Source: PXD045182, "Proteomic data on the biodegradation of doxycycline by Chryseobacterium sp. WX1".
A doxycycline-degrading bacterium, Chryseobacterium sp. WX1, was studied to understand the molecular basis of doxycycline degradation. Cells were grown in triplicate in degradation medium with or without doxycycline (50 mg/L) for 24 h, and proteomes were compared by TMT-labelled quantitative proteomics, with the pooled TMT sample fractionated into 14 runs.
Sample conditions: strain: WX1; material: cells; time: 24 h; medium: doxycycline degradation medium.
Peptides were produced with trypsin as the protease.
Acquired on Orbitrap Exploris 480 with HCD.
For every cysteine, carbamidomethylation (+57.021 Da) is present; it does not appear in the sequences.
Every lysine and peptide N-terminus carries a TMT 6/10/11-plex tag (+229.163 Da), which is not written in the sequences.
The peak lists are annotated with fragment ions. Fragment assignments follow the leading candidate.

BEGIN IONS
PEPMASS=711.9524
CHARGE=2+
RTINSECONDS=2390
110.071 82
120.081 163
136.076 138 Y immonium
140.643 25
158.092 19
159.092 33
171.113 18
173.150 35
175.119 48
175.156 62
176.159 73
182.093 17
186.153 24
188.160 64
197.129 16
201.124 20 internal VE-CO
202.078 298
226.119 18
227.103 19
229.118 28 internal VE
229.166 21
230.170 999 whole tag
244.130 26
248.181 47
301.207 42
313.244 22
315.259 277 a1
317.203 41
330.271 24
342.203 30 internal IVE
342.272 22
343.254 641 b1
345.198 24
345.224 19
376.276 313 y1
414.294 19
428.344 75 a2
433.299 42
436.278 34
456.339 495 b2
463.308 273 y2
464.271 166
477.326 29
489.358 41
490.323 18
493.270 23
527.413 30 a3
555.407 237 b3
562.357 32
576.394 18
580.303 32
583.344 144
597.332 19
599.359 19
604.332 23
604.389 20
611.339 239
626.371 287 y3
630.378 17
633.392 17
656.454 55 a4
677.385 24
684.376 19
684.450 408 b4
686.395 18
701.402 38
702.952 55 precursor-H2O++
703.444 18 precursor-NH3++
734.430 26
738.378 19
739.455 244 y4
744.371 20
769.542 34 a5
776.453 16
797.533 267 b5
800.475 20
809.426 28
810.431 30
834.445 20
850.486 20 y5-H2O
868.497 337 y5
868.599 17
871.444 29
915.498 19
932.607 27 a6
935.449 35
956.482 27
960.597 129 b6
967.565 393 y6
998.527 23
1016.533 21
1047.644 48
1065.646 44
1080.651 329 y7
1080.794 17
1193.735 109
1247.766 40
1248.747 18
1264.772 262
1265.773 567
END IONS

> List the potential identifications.
LIVELYSK
Conf.: very high

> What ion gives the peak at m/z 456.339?
m/z 456.339 is due to b2, that is, the first 2 residues (LI), charge 1+.

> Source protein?
Small ribosomal subunit protein uS4 (rpsD, A0A411DNE1, Chryseobacterium indologenes), residues 195 to 202; number of other genes with the same peptide: 1.

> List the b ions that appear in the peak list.
b1, b2, b3, b4, b5 and b6.